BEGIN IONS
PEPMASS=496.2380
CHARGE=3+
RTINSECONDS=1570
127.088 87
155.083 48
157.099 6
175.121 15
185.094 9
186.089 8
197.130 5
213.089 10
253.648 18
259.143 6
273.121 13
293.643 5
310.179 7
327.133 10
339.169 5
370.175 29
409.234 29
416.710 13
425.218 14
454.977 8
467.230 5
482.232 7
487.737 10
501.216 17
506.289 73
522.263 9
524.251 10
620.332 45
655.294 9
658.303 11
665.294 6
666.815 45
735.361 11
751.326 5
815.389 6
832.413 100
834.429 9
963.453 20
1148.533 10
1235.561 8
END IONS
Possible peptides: {"GPPSGQMPDNPPHR": "very high"}
PTMs: none
Matched intensity: 89%
Backbone bonds with an ion: 10 of 13
Taxon: Homo sapiens
Residues the ladder does not order: G1-P2, G5-Q6, P12-H13
Matched peaks: 127.088 [a2], 155.083 [b2], 157.099 [internal PS-CO], 175.121 [y1], 185.094 [internal PS], 186.089 [internal GQ], 213.089 [internal PD], 253.648 [y4(2+)], 273.121 [internal SGQ], 327.133 [internal PDN], 339.169 [b4], 370.175 [internal PSGQ], 409.234 [y3], 416.710 [y7(2+)], 467.230 [internal PPSGQ], 482.232 [y8(2+)], 501.216 [internal PSGQM], 506.289 [y4], 524.251 [b6], 620.332 [y5], 655.294 [b7], 658.303 [y12-NH3(2+)], 666.815 [y12(2+)], 735.361 [y6], 815.389 [y7-NH3], 832.413 [y7], 963.453 [y8], 1148.533 [y10], 1235.561 [y11]

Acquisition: Sample: Homo sapiens. Fragmented by HCD.